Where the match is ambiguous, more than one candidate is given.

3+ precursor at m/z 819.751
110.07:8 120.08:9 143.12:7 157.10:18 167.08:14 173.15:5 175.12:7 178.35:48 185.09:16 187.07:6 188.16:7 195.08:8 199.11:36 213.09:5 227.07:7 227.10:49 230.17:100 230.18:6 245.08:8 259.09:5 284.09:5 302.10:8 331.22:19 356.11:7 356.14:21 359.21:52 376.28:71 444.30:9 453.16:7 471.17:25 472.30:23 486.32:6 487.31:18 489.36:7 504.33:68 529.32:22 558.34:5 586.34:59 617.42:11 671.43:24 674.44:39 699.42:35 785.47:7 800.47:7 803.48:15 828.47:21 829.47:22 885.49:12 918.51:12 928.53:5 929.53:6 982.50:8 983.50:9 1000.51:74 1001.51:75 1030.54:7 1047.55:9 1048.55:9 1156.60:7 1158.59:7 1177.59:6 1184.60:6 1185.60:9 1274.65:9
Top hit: [TMT6plex]-ELGGLEGDPSPEEDEGIQK[TMT6plex], near certain, 99%
Mods: a TMT 6/10/11-plex tag on the N-terminus and a TMT 6/10/11-plex tag on K19
Monoisotopic mass: 2456.2324 Da
From protein: Protein canopy homolog 3 (CNPY3, Q9BT09)
Protein's organism: Homo sapiens
Order not shown by the fragments: P9-S10, P11-E12
Annotated peaks:
tag ion: 230.17
b8+ M+1: 1001.51
b8+: 1000.51
y1+: 376.28
y2+: 504.33
b4+: 586.34
b1+: 359.21
internal PE: 227.10
y4+: 674.44
internal PE-CO: 199.11
b5+: 699.42
internal PEED: 471.17
a5+: 671.43
b2+: 472.30
b3+: 529.32
b6+ M+1: 829.47
internal PEE: 356.14
b6+: 828.47
a1+: 331.22
y2-NH3+: 487.31
internal PS-CO: 157.10
internal PS: 185.09
y5+: 803.48
internal PS-H2O: 167.08
y6+: 918.51
b7+: 885.49
y3+: 617.42
y7+ M+1: 1048.55
y7+: 1047.55
b8-H2O+ M+1: 983.50
a2+: 444.30
b10+ M+1: 1185.60
internal ED: 245.08
b8-H2O+: 982.50
internal EGD: 302.10
a10+: 1156.60
a6+: 800.47
y5-H2O+: 785.47
internal ED-H2O: 227.07
y2-H2O+: 486.32
b10+: 1184.60
internal EG: 187.07
internal EGD-H2O: 284.09
a4+: 558.34
internal DP: 213.09
internal EE: 259.09

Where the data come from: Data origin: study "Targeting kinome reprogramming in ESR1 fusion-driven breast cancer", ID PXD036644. The study covers Homo sapiens and Mus musculus. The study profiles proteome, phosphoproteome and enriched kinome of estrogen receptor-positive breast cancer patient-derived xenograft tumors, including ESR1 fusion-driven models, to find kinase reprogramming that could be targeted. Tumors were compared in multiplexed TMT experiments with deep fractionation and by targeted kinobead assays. Recorded for this sample: material: patient-derived xenograft tumor; clinical group: ER-positive breast cancer; fraction: 05. Proteins were subjected to digestion with trypsin. Acquisition: HCD on LTQ Orbitrap.